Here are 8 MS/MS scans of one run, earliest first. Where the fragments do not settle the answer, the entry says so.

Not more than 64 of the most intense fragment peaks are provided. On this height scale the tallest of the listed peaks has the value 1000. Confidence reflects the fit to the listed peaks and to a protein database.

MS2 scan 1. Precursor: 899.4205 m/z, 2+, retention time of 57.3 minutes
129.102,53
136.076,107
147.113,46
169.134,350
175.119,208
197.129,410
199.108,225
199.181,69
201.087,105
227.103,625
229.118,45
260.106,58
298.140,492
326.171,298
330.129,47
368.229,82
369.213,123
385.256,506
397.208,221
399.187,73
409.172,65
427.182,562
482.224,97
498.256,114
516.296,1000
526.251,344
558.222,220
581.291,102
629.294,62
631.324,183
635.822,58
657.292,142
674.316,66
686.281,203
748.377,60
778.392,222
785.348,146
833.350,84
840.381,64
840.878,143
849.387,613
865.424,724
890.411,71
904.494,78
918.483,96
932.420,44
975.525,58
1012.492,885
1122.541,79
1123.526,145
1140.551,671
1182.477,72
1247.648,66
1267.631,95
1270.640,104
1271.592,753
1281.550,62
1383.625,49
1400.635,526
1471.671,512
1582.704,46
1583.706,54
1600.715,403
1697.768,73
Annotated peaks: 169.13 a2, 175.12 y1, 197.13 b2, 199.11 PE-CO internal, 201.09 EA internal, 227.10 PE internal, 260.11 MQ internal, 298.14 PEA internal, 326.17 b3, 330.13 EAE internal, 368.23 y3-NH3, 369.21 a4, 385.26 y3, 397.21 b4, 427.18 PEAE internal, 498.26 a5, 516.30 y4, 526.25 b5, 558.22 PEAEM internal, 629.29 a6, 631.32 y5, 657.29 b6, 686.28 PEAEMQ internal, 778.39 y6, 785.35 b7, 840.38 y14-H2O 2+, 840.88 y14-NH3 2+, 849.39 y14 2+, 865.42 y7, 890.41 prec-NH3 2+, 932.42 b8, 1012.49 y8, 1122.54 y9-H2O, 1123.53 y9-NH3, 1140.55 y9, 1271.59 y10, 1281.55 b11, 1400.64 y11, 1471.67 y12, 1582.70 y13-H2O, 1583.71 y13-H2O iso1, 1600.72 y13, 1697.77 y14
Rank 1: VPEAEMQFSFDMPLR with an M+1 precursor
Confidence: near certain
Close rivals: none
Theoretical neutral mass: 1795.8273 Da; Share of listed intensity explained: 89%; From protein: Response regulator (ntrX, Q0K5H1)

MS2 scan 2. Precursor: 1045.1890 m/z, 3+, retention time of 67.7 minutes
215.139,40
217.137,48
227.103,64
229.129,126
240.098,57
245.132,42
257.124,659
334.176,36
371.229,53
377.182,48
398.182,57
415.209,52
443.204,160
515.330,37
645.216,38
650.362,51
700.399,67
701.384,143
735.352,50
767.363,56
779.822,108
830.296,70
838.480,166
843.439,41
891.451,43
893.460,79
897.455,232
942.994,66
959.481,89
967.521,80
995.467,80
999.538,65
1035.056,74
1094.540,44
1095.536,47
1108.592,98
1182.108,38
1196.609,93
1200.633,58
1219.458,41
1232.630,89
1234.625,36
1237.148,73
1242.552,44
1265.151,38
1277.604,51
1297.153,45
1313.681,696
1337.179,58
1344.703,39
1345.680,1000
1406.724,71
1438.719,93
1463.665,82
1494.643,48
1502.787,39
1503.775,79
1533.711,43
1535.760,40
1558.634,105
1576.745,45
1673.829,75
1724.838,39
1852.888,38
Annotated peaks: 227.10 PE internal, 229.13 a3, 240.10 b3-NH3, 257.12 b3, 371.23 LVTG internal, 415.21 a4, 443.20 b4, 515.33 y5, 838.48 y8, 893.46 y16 2+, 942.99 y17 2+, 959.48 y25 3+, 967.52 y9, 999.54 y18 2+, 1035.06 y19 2+, 1108.59 y20 2+, 1182.11 y21 2+, 1200.63 y22-CH4SO 2+, 1232.63 y22 2+, 1265.15 y23-CH4SO 2+, 1297.15 y23 2+, 1313.68 y24-CH4SO 2+, 1345.68 y24 2+, 1406.72 y25-CH4SO 2+, 1438.72 y25 2+
Rank 1: NAAWPETM[Oxidation]FALVTGFLERDEPPELGVAR with an M+1 precursor
Confidence: very likely
Close rivals: none
Theoretical neutral mass: 3131.5386 Da; Share of listed intensity explained: 63%; From protein: NADH pyrophosphatase I of the Nudix family of hydrolases (H16_A2761, Q0K831)

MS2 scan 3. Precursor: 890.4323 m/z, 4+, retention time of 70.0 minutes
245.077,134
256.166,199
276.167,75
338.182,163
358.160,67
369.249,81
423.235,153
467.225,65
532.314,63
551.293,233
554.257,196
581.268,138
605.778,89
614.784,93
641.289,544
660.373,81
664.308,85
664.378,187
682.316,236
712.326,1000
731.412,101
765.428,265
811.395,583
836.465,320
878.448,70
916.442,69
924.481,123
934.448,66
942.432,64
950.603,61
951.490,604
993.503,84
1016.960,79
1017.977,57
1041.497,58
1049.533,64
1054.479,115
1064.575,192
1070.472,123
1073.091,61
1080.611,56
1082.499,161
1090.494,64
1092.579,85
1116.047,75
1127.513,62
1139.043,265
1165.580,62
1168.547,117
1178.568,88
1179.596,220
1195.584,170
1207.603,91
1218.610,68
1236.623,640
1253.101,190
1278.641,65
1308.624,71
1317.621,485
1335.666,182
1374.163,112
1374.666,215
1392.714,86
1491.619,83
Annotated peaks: 245.08 ED internal, 338.18 y2, 358.16 IDE internal, 467.23 y3, 554.26 y4, 581.27 b5, 605.78 b11-H2O 2+, 614.78 b11 2+, 641.29 y5, 682.32 b6, 712.33 y6, 811.40 y7, 878.45 y15-H2O 2+, 916.44 b24 3+, 924.48 y8, 942.43 b8, 1017.98 b18 2+, 1082.50 b19 2+, 1116.05 y19 2+, 1127.51 b10, 1139.04 b20 2+, 1165.58 y20 2+, 1168.55 y10, 1195.58 b21 2+, 1253.10 b22 2+, 1317.62 b23 2+, 1374.16 b24 2+, 1374.67 b24 2+ iso1
Rank 1: TEHNVTPYGQTVEDNVIHELIDELVASSEYR with an M+1 precursor
Confidence: near certain
Close rivals: none
Theoretical neutral mass: 3556.6958 Da; Share of listed intensity explained: 52%

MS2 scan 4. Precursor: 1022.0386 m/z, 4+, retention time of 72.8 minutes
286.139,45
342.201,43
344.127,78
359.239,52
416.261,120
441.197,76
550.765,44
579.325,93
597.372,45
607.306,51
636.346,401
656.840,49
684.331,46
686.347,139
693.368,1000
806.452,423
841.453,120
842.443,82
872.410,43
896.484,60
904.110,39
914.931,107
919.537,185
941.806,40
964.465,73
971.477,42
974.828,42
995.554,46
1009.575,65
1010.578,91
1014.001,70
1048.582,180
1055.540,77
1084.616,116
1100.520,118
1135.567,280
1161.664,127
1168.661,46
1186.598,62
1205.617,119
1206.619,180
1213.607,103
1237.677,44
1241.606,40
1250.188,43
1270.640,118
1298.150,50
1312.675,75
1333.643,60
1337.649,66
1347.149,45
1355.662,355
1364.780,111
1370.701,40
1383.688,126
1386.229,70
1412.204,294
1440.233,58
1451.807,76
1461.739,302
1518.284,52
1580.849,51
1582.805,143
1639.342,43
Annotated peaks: 286.14 GEV internal, 342.20 VEI internal, 359.24 y3, 416.26 y4, 441.20 PDID internal, 550.77 b10 2+, 579.33 y5, 607.31 b11 2+, 636.35 y6, 656.84 b12 2+, 686.35 b6, 693.37 y7, 806.45 y8, 872.41 b8, 904.11 b25 3+, 914.93 b17 2+, 919.54 y9, 941.81 b26 3+, 964.47 b18 2+, 971.48 b9, 974.83 b27 3+, 1014.00 b19 2+, 1048.58 y10, 1055.54 b29 3+, 1100.52 b10, 1135.57 b21 2+, 1161.66 y11, 1213.61 b11, 1241.61 b23 2+, 1298.15 b24 2+, 1312.68 b12, 1347.15 b25-NH3 2+, 1355.66 b25 2+, 1386.23 y26 2+, 1412.20 b26 2+, 1461.74 b27 2+, 1518.28 b28 2+, 1582.81 b29 2+, 1639.34 b30 2+
Rank 1: ARELTN[Deamidated]GEVEIVSDANEVVSRPDIDIVIELIGGYGIAR with an M+2 precursor
Confidence: very likely
Close rivals: none
Theoretical neutral mass: 4082.1172 Da; Share of listed intensity explained: 74%; From protein: Homoserine dehydrogenase (thrA, Q0K9F8)

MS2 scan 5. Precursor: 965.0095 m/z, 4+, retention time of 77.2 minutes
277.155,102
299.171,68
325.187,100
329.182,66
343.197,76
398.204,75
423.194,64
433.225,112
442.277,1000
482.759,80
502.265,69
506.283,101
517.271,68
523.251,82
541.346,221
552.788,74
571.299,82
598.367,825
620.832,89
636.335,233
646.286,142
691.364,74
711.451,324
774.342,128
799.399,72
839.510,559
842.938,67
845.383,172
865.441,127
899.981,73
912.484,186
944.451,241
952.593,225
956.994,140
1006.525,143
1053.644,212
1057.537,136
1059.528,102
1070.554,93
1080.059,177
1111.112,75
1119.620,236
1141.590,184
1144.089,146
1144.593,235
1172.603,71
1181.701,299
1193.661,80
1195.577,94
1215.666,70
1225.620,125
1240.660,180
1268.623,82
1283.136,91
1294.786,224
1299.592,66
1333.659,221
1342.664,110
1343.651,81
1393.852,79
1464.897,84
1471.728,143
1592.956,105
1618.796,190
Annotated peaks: 277.16 b2, 299.17 AVQ internal, 325.19 IQT-H2O internal, 329.18 SAAV internal, 343.20 IQT internal, 442.28 y4, 502.27 b4, 523.25 PQPEA internal, 541.35 y5, 598.37 y6, 636.34 PQPEAI internal, 711.45 y7, 799.40 b7, 839.51 y8, 912.48 b8, 952.59 y9, 1053.64 y10, 1070.55 b10, 1111.11 y22-NH3 2+, 1119.62 y22 2+, 1141.59 b11, 1181.70 y11, 1240.66 b12, 1294.79 y12, 1393.85 y13, 1464.90 y14, 1471.73 b14, 1592.96 y15, 1618.80 b15
Rank 1: LYPQPEAISAAVC[Carbamidomethyl]AFPSM[Oxidation]GSAVQAVIQTIQLGVPVAR with an M+1 precursor
Confidence: near certain
Close rivals: none
Theoretical neutral mass: 3855.0063 Da; Share of listed intensity explained: 62%; From protein: D-lactate dehydrogenase (cytochrome) (dld, Q0K755)

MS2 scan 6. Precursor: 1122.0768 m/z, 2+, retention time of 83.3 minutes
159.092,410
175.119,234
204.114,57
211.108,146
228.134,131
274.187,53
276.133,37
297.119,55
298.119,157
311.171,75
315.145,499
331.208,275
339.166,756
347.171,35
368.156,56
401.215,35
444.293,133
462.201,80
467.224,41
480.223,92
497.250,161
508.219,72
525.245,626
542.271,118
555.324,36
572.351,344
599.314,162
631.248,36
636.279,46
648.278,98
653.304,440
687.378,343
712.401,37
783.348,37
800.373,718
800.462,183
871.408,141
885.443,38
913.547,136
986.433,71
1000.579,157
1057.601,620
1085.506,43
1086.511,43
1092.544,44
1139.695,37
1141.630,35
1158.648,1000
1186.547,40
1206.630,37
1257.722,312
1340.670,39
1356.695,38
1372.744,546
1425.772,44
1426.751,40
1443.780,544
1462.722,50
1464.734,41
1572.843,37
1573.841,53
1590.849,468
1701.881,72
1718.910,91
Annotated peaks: 159.09 imm. W, 175.12 y1, 211.11 b2-NH3, 228.13 b2, 274.19 y2, 276.13 QF internal, 298.12 Q[Ammonia-loss]W internal, 311.17 a3, 315.15 WQ internal, 331.21 y3, 339.17 b3, 347.17 QFA internal, 444.29 y4, 462.20 QFAD internal, 497.25 a4, 508.22 b4-NH3, 525.25 b4, 555.32 y5-NH3, 572.35 y5, 636.28 b5-NH3, 653.30 b5, 687.38 y6, 783.35 b6-NH3, 800.37 b6, 800.46 y7, 871.41 b7, 913.55 y8, 986.43 b8, 1000.58 y9, 1057.60 y10, 1085.51 b9, 1086.51 b9 iso1, 1141.63 y11-NH3, 1158.65 y11, 1186.55 b10, 1257.72 y12, 1372.74 y13, 1425.77 y14-H2O, 1426.75 y14-NH3, 1443.78 y14, 1572.84 y15-H2O, 1573.84 y15-H2O iso1, 1590.85 y15, 1701.88 y16-NH3, 1718.91 y16
Rank 1: LNQ[Ammonia-loss]WQFADVTGSLIDQLGVR
Confidence: likely
Close rivals: LN[Ammonia-loss]QWQFADVTGSLIDQLGVR, long shot

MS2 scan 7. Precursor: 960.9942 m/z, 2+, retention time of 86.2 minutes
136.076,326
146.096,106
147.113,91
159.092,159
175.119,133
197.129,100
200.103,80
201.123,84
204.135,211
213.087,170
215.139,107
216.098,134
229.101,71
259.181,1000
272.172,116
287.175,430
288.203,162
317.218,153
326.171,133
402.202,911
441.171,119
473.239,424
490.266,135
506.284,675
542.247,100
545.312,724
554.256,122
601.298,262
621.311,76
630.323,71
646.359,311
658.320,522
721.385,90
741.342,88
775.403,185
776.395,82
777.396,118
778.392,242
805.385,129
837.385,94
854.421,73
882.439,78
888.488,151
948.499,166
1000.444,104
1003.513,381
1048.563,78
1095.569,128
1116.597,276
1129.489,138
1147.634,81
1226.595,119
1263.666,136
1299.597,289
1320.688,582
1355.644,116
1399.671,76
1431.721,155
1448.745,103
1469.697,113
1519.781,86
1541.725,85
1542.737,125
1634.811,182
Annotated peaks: 146.10 a1, 147.11 y1, 200.10 AQ internal, 204.14 y2, 229.10 PM internal, 259.18 a2, 287.18 b2, 317.22 y3, 402.20 b3, 473.24 b4, 545.31 y5, 601.30 b5, 630.32 a6, 646.36 y6, 658.32 b6, 775.40 y7, 777.40 a7, 805.39 b7, 888.49 y8, 1003.51 y9, 1116.60 y10, 1263.67 y11, 1320.69 y12, 1431.72 y13-NH3, 1448.75 y13, 1519.78 y14, 1634.81 y15
Rank 1: [Delta:H(2)C(2)]-FLDAQGFIDIETPMLGK
Confidence: very likely
Close rivals: none
Theoretical neutral mass: 1919.9703 Da; Mass error: +1.9 ppm; Share of listed intensity explained: 60%; From protein: Aspartate--tRNA(Asp/Asn) ligase (aspS, Q0KEG8)

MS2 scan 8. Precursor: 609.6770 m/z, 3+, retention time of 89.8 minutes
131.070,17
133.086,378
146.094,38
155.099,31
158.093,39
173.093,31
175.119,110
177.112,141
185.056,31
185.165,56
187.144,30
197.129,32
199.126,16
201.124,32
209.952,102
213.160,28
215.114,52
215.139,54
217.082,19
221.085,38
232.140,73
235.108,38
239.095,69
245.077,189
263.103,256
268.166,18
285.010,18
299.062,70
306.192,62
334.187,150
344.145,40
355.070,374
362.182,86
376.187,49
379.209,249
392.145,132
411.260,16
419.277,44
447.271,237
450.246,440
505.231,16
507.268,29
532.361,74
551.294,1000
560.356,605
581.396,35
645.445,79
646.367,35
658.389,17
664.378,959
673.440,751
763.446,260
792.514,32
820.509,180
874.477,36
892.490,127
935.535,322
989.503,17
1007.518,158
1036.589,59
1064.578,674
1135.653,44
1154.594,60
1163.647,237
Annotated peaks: 158.09 y1-NH3, 173.09 TA internal, 175.12 y1, 185.17 VI-CO internal, 187.14 IT-CO internal, 197.13 IT-H2O internal, 213.16 VI internal, 215.11 y2-NH3, 215.14 IT internal, 217.08 DE-CO internal, 232.14 y2, 235.11 FD-CO internal, 245.08 DE internal, 263.10 FD internal, 306.19 a3, 334.19 b3, 344.15 DEV internal, 362.18 y3-NH3, 376.19 IFD internal, 379.21 y3, 392.15 FDE internal, 419.28 a4, 447.27 b4, 450.25 y4, 505.23 IFDE internal, 532.36 a5, 551.29 y5, 560.36 b5, 645.45 a6, 646.37 y6-H2O, 664.38 y6, 673.44 b6, 763.45 y7, 792.51 a7, 820.51 b7, 874.48 y8-H2O, 892.49 y8, 935.54 b8, 989.50 y9-H2O, 1007.52 y9, 1036.59 a9, 1064.58 b9, 1135.65 a10, 1154.59 y10, 1163.65 b10
Rank 1: [Delta:H(2)C(2)]-HGILLIFDEVITAFGR
Confidence: very likely
Close rivals: none
Theoretical neutral mass: 1826.0091 Da; Mass error: +0.1 ppm; Share of listed intensity explained: 85%; From protein: Aspartate aminotransferase family protein (aptA, Q0KEZ8)

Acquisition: Derived from Cupriavidus necator H16. Recorded for this sample: strain: H16 (DSM 428); genome: GCA_000009285.2; material: whole cells; setting: chemostat steady state; medium: minimal medium, ammonium limitation (fructose carbon source); dilution rate: 0.20 per hour. Proteolysis was carried out with trypsin. Peptides were fragmented with HCD and the spectra were recorded on Q Exactive HF.